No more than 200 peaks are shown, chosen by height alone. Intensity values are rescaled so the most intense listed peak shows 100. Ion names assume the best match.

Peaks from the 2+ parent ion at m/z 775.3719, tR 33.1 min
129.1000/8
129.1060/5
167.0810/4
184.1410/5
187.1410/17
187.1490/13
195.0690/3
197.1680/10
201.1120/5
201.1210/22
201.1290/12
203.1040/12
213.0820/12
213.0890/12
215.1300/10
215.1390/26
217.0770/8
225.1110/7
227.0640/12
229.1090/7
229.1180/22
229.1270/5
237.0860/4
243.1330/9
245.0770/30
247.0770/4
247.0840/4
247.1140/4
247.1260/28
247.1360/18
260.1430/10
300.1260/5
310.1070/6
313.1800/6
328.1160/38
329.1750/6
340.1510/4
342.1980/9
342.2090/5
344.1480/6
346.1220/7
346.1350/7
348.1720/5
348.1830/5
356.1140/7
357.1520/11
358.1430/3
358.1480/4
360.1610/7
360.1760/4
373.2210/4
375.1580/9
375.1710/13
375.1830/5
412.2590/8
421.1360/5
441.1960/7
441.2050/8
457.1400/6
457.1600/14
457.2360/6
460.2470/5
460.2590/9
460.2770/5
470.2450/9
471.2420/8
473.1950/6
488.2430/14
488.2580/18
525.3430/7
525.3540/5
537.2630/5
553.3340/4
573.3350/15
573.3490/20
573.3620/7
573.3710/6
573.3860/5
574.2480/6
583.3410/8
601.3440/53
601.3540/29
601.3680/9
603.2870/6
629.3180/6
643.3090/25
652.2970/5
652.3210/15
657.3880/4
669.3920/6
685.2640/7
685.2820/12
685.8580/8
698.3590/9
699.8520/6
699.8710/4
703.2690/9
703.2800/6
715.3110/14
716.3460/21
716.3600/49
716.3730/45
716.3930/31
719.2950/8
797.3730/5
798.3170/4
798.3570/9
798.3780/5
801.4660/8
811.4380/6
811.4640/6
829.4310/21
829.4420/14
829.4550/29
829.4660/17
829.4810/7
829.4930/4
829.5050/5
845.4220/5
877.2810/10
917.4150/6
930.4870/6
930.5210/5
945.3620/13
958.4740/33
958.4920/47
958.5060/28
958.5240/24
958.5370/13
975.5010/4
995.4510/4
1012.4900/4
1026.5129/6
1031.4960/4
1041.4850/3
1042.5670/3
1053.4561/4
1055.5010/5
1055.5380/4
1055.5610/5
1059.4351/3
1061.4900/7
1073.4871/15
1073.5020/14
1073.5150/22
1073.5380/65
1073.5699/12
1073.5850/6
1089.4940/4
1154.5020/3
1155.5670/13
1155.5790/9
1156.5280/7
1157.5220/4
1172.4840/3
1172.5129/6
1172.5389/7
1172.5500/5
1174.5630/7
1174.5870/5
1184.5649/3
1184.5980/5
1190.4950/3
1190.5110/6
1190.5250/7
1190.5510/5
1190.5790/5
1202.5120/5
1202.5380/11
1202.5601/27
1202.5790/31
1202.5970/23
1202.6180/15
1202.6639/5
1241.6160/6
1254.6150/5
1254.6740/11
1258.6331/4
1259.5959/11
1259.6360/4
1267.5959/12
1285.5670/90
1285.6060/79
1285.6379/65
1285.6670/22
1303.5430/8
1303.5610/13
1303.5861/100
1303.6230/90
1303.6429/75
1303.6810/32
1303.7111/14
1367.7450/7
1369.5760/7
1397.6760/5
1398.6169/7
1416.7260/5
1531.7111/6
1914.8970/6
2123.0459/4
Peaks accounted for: y2 (247.1260), y3 (348.1720), b2 (260.1430), b3 (375.1710), b4 (488.2580), b5 (601.3440), b6 (716.3600), b7 (829.4550), b8 (958.4920), b9 (1073.5150), b9 2+ (537.2630), b10 (1202.5601), b11 (1303.6230), b11 2+ (652.3210), b12 (1416.7260), y2-H2O (229.1180), y5-H2O (574.2480), y6-H2O (703.2690), b3-H2O (357.1520), b3-NH3 (358.1430), b4-H2O (470.2450), b4-NH3 (471.2420), b5-H2O (583.3410), b6-H2O (698.3590), b7-H2O (811.4380), b9-H2O (1055.5010), b10-H2O (1184.5649), b11-H2O (1285.6060), b11-H2O 2+ (643.3090), b12-H2O 2+ (699.8520), a4 (460.2590), a5 (573.3490), a7 (801.4660), a8 (930.4870), a10 (1174.5630), internal DET-H2O (328.1160), internal DLI (342.1980), internal DET (346.1220), internal MDL (360.1610), internal DLID (457.2360), internal DLED (473.1950)
First choice: KMDLIDLEDETID
Estimated probability: 99%
Molecular formula: C65H108N14O27S
Calculated monoisotopic mass: 1548.7229 Da
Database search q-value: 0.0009
Protein: Transitional endoplasmic reticulum ATPase (VCP, P55072)
Protein positions: 426-438
Organism: Homo sapiens
Neutral mass: 1548.729 Da
Residues the ladder does not order: K1-M2

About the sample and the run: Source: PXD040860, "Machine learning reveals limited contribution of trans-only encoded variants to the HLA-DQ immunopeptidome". In terms of species, the sample is from Homo sapiens. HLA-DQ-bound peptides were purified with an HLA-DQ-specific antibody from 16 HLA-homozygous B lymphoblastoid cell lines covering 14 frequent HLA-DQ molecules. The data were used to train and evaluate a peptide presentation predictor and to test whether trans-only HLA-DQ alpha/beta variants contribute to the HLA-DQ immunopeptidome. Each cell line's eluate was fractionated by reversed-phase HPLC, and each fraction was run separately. Sample details: run type: fraction series; strain: IHW09063; material: HLA-homozygous B lymphoblastoid cells; medium: RPMI with 15% fetal bovine serum and sodium pyruvate; extract: HLA-DQ-bound peptides (SPVL3 antibody affinity eluate); fraction: RP-HPLC fraction 23. Keep in mind that nobody digested this sample with a protease before measuring it. These spectra were measured on TripleTOF 5600.